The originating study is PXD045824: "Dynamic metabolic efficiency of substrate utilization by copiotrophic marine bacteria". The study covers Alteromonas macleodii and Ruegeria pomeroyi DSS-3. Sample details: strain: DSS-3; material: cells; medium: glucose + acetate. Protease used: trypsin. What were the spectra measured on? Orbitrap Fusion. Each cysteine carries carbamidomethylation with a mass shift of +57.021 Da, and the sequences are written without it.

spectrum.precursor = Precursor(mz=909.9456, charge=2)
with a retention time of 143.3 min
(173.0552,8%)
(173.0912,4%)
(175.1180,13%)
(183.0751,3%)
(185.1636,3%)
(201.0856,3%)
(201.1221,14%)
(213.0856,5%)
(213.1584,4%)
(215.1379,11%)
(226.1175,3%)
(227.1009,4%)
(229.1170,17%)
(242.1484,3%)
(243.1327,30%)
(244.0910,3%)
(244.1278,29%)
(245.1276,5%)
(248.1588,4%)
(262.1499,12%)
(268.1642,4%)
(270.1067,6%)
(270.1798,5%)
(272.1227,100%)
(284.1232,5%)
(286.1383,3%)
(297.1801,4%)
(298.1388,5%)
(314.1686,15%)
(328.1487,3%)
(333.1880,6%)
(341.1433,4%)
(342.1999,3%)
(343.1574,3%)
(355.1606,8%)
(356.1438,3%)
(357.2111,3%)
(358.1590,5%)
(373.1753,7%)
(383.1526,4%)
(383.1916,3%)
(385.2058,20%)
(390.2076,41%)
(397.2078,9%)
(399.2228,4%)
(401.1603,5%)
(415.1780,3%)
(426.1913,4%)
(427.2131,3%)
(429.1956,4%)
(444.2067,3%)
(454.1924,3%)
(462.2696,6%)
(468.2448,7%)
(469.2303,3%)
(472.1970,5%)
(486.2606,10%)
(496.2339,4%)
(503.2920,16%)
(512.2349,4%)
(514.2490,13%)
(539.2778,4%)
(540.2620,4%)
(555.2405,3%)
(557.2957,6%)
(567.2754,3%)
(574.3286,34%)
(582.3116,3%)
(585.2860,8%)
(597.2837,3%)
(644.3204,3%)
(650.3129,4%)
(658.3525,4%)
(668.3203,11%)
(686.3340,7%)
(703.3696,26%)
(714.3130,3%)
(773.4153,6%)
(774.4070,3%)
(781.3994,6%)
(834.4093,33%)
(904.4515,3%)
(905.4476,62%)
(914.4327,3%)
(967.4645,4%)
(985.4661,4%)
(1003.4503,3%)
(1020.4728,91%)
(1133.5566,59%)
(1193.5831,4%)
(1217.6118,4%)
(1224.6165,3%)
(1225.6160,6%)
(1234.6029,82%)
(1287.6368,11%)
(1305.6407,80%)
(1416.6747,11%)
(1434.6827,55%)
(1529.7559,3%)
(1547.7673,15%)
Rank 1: DGVLEATLDAMEALGASR
Match confidence: 0.99
Close rivals: none in contention
Molecular formula: C75H127N21O29S | Intensity explained: 82% | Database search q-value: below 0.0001 | Protein: Purine nucleoside phosphorylase (SPO0906, Q5LUZ6) | Organism: Ruegeria pomeroyi
Explained peaks: 272.1227 b3; 1020.4728 y10; 1234.6029 y12; 1305.6407 y13; 905.4476 y9; 1133.5566 y11; 1434.6827 y14; 390.2076 y4; 574.3286 y6; 834.4093 y8; 243.1327 int LE; 244.1278 a3; 703.3696 y7; 385.2058 b4; 229.1170 int LD; 503.2920 y5; 1547.7673 y15; 314.1686 int LEA; 201.1221 int LD-CO; 514.2490 b5; 175.1180 y1; 262.1499 y2; 215.1379 int TL; 1416.6747 y14-H2O; 1287.6368 y13-H2O; 668.3203 b7-H2O; 486.2606 y5-NH3; 585.2860 b6; 173.0552 b2; 686.3340 b7; 557.2957 y6-NH3; 333.1880 y3; 781.3994 b8-H2O; 270.1798 int GVL; 496.2339 b5-H2O; 399.2228 int GVLE; 213.1584 int VL; 967.4645 b10-H2O; 173.0912 int AT; 201.0856 int EA; 1529.7559 y15-H2O; 242.1484 int ALG; 342.1999 int VLE; 185.1636 int VL-CO; 183.0751 int EA-H2O; 1003.4503 y10-NH3; 644.3204 y13-H2O(2+); 357.2111 a4